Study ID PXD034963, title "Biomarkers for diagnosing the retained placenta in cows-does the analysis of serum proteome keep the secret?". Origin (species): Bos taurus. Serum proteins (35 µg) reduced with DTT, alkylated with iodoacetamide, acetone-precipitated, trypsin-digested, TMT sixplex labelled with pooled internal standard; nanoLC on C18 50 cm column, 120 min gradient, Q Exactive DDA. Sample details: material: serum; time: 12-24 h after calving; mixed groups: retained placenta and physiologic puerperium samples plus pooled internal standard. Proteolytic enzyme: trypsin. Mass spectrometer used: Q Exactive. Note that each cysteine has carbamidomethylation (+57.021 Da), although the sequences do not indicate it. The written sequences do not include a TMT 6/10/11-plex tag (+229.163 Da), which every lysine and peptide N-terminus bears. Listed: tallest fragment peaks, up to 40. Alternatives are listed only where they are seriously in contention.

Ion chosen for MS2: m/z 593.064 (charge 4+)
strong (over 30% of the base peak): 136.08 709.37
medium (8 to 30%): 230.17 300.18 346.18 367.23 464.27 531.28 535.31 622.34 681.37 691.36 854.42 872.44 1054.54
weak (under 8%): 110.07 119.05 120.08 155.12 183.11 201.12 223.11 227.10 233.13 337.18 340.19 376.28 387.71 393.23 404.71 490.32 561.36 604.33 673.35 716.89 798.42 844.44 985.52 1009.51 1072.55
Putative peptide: HPYFYAPELLYYANK, carrying a sodium ion in place of a proton (+21.982 Da) at an undetermined site 75%
Precursor neutral mass: 2368.227 Da
Ion assignments:
110.07: Imm-H
120.08: Imm-F
136.08: Imm-Y
230.17: whole tag
367.23: b1
376.28: y1
387.71: b4(2+)
490.32: y2
561.36: y3
681.37: y9(2+)
716.89: y10(2+)
798.42: y11(2+)